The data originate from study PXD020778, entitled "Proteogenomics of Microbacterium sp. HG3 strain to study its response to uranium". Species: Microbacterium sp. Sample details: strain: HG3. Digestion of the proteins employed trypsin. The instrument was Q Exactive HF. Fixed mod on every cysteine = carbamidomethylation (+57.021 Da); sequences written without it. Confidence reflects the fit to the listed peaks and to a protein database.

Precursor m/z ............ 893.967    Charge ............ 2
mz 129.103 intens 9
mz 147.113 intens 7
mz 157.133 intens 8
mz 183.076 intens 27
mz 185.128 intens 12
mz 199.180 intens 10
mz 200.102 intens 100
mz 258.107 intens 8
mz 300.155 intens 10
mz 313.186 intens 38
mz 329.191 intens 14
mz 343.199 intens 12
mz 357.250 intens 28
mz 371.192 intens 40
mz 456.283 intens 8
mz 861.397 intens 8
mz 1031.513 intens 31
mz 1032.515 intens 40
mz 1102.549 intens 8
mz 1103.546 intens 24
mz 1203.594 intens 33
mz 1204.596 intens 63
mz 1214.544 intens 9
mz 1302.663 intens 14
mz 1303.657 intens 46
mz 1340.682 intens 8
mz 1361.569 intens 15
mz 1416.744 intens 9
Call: IAADIVTAGLQ(+0.98)ESTSPGR
Match confidence: 0.70
Observed mass: 1785.919 Da
Fragment assignments: y12+ 1204.596, y13+ 1303.657, y10+ 1032.515, b4+ 371.192, y11+ 1103.546, y3+ 329.191, a4+ 343.199, b2+ 185.128, internal-ADI 300.155, y14+ 1416.744, a2+ 157.133